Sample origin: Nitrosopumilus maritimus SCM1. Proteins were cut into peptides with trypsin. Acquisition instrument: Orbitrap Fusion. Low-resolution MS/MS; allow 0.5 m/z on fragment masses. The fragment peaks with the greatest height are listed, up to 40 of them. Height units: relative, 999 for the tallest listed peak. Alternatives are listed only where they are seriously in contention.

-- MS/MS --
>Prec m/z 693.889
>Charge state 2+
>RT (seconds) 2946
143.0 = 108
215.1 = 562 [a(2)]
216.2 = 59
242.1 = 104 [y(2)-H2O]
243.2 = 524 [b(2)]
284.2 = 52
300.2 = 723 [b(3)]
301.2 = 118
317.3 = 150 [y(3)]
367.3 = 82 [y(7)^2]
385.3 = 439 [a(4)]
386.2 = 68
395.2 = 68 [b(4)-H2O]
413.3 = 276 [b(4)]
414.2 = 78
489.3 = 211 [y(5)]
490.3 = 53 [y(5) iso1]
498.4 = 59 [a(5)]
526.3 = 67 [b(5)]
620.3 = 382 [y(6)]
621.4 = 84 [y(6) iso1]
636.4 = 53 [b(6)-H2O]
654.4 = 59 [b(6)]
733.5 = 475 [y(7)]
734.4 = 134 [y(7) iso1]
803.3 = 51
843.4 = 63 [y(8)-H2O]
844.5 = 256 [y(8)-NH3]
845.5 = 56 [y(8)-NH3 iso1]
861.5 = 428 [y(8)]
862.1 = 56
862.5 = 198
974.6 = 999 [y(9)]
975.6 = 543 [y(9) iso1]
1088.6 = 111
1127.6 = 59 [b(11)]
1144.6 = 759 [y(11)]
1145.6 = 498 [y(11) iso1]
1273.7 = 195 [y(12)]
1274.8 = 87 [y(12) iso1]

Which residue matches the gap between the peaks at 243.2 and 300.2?
Spacing 57.0 -> glycine (G), residue mass 57.0.

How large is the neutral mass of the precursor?
Multiplying (m/z − 1.00728) by 2 gives a neutral mass of 1385.763 Da.

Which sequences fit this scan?
IEGILQLMGDGLK
Confidence: almost certain

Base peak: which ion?
At m/z 974.6: y(9), corresponding to the last 9 residues (LQLMGDGLK), charge 1+.